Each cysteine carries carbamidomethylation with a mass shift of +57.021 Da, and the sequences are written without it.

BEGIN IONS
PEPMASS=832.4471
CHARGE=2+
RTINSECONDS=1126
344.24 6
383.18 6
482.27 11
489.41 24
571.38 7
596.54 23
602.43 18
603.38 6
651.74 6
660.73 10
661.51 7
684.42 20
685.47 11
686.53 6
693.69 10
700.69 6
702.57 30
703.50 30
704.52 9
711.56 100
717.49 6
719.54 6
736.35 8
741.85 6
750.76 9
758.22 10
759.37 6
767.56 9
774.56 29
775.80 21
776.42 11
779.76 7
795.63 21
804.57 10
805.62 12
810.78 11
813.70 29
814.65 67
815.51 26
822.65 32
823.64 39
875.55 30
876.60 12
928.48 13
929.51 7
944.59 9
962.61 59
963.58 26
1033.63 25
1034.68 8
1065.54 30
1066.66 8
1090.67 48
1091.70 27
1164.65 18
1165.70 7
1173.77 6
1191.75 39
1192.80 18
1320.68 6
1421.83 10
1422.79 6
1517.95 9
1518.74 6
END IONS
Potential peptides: {"IETETGASTATISRVK": "confident"}
Molecular formula: C69H122N20O27; Calculated monoisotopic mass: 1662.8788 Da; Explained intensity: 58%; Backbone bonds with an ion: 12 of 15; Protein match: Uncharacterized protein YerC (yerC, Q7BVT7); Protein positions: 62-77; Organism: Bacillus subtilis
Peaks accounted for: 711.56 y14++, 962.61 y9, 1090.67 y11, 823.64 parent-H2O++, 1191.75 y12, 875.55 y8, 703.50 y6, 702.57 b7 or y14-H2O++, 774.56 y7, 1091.70 y11 isotope, 963.58 y9 isotope, 1033.63 y10, 489.41 y4, 596.54 y12++, 684.42 b7-H2O, 602.43 y5, 1192.80 y12 isotope, 876.60 y8 isotope, 1421.83 y14, 1517.95 b15, 944.59 y9-H2O, 704.52 y6 isotope, 1034.68 y10 isotope, 1320.68 y13, 344.24 b3, 1422.79 y14 isotope, 1173.77 y12-H2O

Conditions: Sample: Bacillus subtilis subsp. subtilis str. 168. The protease used was trypsin. Precursors were fragmented using CID. MS2 resolution: low (0.5 m/z tolerance).